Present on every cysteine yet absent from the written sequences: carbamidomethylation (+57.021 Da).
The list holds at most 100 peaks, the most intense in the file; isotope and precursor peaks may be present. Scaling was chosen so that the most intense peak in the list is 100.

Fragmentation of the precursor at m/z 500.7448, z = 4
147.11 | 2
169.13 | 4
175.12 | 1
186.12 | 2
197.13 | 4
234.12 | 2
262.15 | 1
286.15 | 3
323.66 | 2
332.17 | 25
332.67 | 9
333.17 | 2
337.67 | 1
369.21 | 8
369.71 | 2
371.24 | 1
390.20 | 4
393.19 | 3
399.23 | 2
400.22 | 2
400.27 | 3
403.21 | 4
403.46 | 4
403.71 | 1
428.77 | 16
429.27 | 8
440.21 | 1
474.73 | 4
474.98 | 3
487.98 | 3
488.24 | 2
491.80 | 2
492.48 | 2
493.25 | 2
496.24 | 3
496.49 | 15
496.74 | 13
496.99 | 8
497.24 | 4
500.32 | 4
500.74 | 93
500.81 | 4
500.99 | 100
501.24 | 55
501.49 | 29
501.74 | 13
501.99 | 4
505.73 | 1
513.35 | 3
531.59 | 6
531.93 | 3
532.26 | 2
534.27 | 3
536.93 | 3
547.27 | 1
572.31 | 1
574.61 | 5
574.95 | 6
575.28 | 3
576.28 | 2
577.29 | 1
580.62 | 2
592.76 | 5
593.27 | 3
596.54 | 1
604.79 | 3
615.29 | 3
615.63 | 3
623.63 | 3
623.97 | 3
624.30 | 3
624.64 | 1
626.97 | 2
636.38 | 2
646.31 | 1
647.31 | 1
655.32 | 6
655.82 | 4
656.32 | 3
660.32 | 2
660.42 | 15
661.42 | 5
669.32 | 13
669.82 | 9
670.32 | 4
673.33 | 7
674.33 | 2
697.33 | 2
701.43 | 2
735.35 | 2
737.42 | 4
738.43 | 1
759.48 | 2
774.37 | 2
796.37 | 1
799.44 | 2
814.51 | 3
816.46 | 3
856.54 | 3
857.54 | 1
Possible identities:
- NFERLRSSMSENRMSR (0.99)
Mods: none | Elemental formula: C79H134N30O27S2 | Mass error: +1.2 ppm | Matched intensity: 64% | Protein: IQ motif and SEC7 domain-containing protein 1 (IQSEC1, Q6DN90) | Protein positions: 153-168 | Organism: Homo sapiens | Residues the ladder does not order: N1-E3, R4-R6, N12-R13
Fragment assignments: 500.99 is prec++++ M+1 | 500.74 is prec++++ | 501.24 is prec++++ M+2 | 501.49 is prec++++ M+3 | 332.17 is y5++ | 496.49 is prec-NH3++++ | 669.32 is b11++ | 496.74 is prec-NH3++++ M+1 | 669.82 is b11++ M+1 | 332.67 is y5++ M+1 | 496.99 is prec-NH3++++ M+2 | 592.76 is y10++ | 497.24 is prec-NH3++++ M+3 | 403.46 is y13++++ M+1 | 403.21 is y13++++ | 670.32 is b11++ M+2 | 593.27 is y10++ M+1 | 604.79 is b10++ | 393.19 is y3 | 496.24 is prec-H2O++++ | 399.23 is internal ERL | 774.37 is y6-H2O | 234.12 is a2 | 323.66 is y5-NH3++ | 333.17 is y5++ M+2 | 175.12 is y1 | 403.71 is y13++++ M+2 | 505.73 is y8++ | 646.31 is y5-NH3 | 262.15 is y2 | 440.21 is y7++

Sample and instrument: In terms of species, the sample is from Homo sapiens. The sample: strain: U2OS; treatment: untreated; time: 0 h; extract: His10-SUMO-2 conjugate purification (denaturing). Proteolysis was carried out with trypsin. MS2 fragmentation method: HCD.